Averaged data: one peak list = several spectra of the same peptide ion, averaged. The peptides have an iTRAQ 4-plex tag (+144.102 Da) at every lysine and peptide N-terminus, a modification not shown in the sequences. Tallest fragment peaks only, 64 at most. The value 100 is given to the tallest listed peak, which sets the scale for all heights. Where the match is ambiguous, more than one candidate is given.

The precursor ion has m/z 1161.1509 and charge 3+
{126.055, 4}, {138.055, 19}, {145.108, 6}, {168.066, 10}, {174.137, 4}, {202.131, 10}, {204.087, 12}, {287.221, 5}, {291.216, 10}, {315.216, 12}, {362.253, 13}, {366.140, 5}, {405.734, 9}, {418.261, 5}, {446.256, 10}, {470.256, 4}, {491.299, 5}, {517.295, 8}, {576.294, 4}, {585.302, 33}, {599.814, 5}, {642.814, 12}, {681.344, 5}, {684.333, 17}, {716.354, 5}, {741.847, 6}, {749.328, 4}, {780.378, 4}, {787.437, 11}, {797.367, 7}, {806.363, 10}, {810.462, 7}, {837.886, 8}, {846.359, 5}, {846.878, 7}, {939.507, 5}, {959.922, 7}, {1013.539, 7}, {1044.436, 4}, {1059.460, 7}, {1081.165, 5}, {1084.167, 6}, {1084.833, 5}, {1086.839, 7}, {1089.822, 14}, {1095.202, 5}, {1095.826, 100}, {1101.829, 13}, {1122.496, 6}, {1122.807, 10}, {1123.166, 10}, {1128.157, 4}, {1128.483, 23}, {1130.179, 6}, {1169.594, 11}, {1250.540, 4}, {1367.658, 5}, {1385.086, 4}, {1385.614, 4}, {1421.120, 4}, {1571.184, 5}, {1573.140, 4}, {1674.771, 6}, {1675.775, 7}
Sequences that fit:
1. GLMAGGRPEGQYS[Phospho]EDEDT[Phospho]DTEEYREAK (95%)
Elemental formula: C132[13C]6H215N37[15N]2O60P2S | Monoisotopic mass: 3480.4309 Da | Backbone bonds with an ion: 15 of 26 | Source protein: Chaperone Ric-8A (Ric8a, Q3TIR3) | Residues: 423-449
What each peak is:
- 291.216: y(1)
- 362.253: y(2)
- 491.299: y(3)
- 810.462: y(5)
- 405.734: y(5)²⁺
- 939.507: y(6)
- 470.256: y(6)²⁺
- 1169.594: y(8)
- 585.302: y(8)²⁺
- 642.814: y(9)²⁺
- 202.131: b(1)
- 315.216: b(2)
- 446.256: b(3)
- 517.295: b(4)
- 787.437: b(7)
- 1013.539: b(9)
- 599.814: b(11)²⁺
- 681.344: b(12)²⁺
- 576.294: y(8)-H2O²⁺
- 1367.658: y(10)-H3PO4
- 684.333: y(10)-H3PO4²⁺
- 741.847: y(11)-H3PO4²⁺
- 806.363: y(12)-H3PO4²⁺
- 846.359: y(12)-H2O²⁺
- 780.378: b(14)-H3PO4²⁺
- 1674.771: b(15)-H3PO4
- 837.886: b(15)-H3PO4²⁺
- 959.922: b(17)-H3PO4²⁺
- 174.137: a(1)
- 287.221: a(2)
- 418.261: a(3)
- 145.108: cleaved tag
- 1675.775: b(15)-H3PO4 isotope

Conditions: The origin of the sample is Mus musculus. The method of fragmentation was HCD.